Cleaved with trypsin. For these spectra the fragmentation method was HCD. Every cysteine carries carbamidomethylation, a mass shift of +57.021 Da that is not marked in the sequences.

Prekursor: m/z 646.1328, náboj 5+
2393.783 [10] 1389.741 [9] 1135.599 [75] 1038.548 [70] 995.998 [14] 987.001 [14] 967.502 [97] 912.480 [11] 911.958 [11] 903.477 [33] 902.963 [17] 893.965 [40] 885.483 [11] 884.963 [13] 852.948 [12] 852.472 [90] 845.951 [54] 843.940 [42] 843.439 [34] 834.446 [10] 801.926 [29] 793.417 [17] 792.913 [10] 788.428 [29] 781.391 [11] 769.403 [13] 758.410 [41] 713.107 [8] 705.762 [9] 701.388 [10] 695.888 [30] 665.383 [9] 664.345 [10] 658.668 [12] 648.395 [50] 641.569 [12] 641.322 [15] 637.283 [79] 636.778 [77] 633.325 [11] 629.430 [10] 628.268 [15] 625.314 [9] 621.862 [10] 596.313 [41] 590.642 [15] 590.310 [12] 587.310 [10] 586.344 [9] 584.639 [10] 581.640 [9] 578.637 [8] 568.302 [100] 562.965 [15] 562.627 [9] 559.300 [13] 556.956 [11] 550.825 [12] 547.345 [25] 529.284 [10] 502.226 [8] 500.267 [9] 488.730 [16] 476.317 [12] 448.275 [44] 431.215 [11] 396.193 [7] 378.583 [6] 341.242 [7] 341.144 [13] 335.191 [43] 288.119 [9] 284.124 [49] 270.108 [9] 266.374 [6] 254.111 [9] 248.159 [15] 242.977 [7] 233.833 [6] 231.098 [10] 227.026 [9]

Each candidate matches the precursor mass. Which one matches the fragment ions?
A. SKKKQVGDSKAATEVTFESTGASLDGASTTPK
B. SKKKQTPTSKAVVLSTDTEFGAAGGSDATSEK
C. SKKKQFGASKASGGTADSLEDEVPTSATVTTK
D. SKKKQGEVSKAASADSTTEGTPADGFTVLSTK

Selected: D, SKKKQGEVSKAASADSTTEGTPADGFTVLSTK. The b and y ion matches total 2 for A, 0 for B, 2 for C and 20 for D.

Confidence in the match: confident
Ion assignments: y2 = 248.159, y3 = 335.191, y4 = 448.275, y5 = 547.345, y6 = 648.395, y8 = 852.472, y9 = 967.502, y10 = 1038.548, y11 = 1135.599, y11²⁺ = 568.302, y24³⁺ = 781.391, b10²⁺ = 550.825, b11²⁺ = 586.344, b12²⁺ = 621.862, b13²⁺ = 665.383, b15²⁺ = 758.410, b16²⁺ = 801.926, b18²⁺ = 902.963, b20²⁺ = 995.998, b20³⁺ = 664.345, y11-H2O²⁺ = 559.300, b16-H2O²⁺ = 792.913, b16-NH3²⁺ = 793.417, b17-H2O²⁺ = 843.439, b17-NH3²⁺ = 843.940, b18-H2O²⁺ = 893.965, b20-H2O²⁺ = 987.001, int TE = 231.098, int TEG-H2O = 270.108, int PAD = 284.124, int TEG = 288.119, int PADG = 341.144